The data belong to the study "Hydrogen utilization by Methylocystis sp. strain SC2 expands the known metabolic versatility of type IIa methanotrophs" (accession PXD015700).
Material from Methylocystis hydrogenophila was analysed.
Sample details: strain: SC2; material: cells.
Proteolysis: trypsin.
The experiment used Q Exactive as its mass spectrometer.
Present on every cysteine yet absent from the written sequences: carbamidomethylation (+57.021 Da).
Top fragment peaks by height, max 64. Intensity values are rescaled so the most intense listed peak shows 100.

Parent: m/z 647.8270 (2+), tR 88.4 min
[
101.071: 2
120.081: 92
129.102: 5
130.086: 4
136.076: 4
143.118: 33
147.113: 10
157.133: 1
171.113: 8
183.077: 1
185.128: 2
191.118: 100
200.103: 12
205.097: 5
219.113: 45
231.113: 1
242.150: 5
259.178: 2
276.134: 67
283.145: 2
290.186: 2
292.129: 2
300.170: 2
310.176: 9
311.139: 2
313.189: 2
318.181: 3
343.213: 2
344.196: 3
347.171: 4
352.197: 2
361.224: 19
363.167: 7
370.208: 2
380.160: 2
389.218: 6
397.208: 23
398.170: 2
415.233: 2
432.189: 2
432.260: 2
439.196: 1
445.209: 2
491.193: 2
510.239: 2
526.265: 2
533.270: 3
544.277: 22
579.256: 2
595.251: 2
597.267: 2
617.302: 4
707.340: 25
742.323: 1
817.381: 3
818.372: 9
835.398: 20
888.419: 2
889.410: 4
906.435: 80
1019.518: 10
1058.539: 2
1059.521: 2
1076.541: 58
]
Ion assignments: 147.113 is y1, 310.176 is y2, 397.208 is y3, 544.277 is y4, 707.340 is y5, 835.398 is y6, 906.435 is y7, 1019.518 is y8, 1076.541 is y9, 219.113 is b2, 276.134 is b3, 389.218 is b4, 129.102 is y1-H2O, 130.086 is y1-NH3, 526.265 is y4-H2O, 817.381 is y6-H2O, 818.372 is y6-NH3, 888.419 is y7-H2O, 889.410 is y7-NH3, 445.209 is y7-NH3^2+, 1058.539 is y9-H2O, 1059.521 is y9-NH3, 191.118 is a2, 361.224 is a4, 143.118 is internal GI-CO, 157.133 is internal IA-CO, 171.113 is internal GI, 185.128 is internal IA, 200.103 is internal AQ, 205.097 is internal FG, 242.150 is internal GIA, 283.145 is internal YF-CO, 292.129 is internal QY, 311.139 is internal YF, 313.189 is internal IAQ, 318.181 is internal FGI, 363.167 is internal AQY, 370.208 is internal GIAQ, 380.160 is internal YFS-H2O, 398.170 is internal YFS, 439.196 is internal QYF, 510.239 is internal AQYF, 101.071 is imm. Q, 120.081 is imm. F, 136.076 is imm. Y
ID: AFGIAQYFSYK
Reliability: 99%
Modifications: none; Elemental formula: C64H87N13O16; Calculated monoisotopic mass: 1293.6394 Da; Intensity explained: 95%; Cleavages seen: 9 of 10; Observed mass: 1293.639 Da; Order not shown by the fragments: A1-F2